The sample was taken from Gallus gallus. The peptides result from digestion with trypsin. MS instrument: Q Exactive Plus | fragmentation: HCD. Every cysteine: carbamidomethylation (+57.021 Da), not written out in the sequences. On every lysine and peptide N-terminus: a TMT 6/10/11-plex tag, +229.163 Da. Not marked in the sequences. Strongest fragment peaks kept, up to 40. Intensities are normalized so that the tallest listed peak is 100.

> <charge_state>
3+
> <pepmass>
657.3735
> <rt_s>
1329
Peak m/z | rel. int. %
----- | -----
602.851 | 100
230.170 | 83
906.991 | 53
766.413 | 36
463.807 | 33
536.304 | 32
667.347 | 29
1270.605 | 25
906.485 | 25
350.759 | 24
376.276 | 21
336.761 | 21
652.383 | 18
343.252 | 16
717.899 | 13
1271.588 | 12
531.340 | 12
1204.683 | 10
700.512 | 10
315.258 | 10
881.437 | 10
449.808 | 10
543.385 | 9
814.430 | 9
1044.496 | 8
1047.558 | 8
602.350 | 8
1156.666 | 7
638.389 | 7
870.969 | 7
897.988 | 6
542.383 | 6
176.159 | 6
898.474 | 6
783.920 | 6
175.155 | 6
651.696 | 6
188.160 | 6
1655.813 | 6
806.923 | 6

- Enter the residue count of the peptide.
  10 residues long.

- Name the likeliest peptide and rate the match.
  LKPEYDVMCK - 99%

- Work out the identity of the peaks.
  230.170 [whole tag]; 315.258 [a1]; 343.252 [b1]; 350.759 [b2²⁺]; 376.276 [y1]; 463.807 [b4²⁺]; 536.304 [y2]; 602.851 [b6²⁺]; 651.696 [p-NH3³⁺]; 652.383 [b7²⁺]; 667.347 [y3]; 700.512 [b2]; 717.899 [b8²⁺]; 766.413 [y4]; 814.430 [y9²⁺]; 881.437 [y5]; 1044.496 [y6]; 1204.683 [b6]; 1270.605 [y8]

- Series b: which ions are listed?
  b1, b2, b4, b6, b7 and b8.

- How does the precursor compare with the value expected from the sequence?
  The error is +0.1 ppm, given a calculated m/z of 657.3735.

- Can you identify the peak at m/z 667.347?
  What appears at m/z 667.347 is y3, namely the last 3 residues (MCK), charge 1+.

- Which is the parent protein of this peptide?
  Obg-like ATPase 1 (OLA1, Q5ZM25), residues 179 to 188.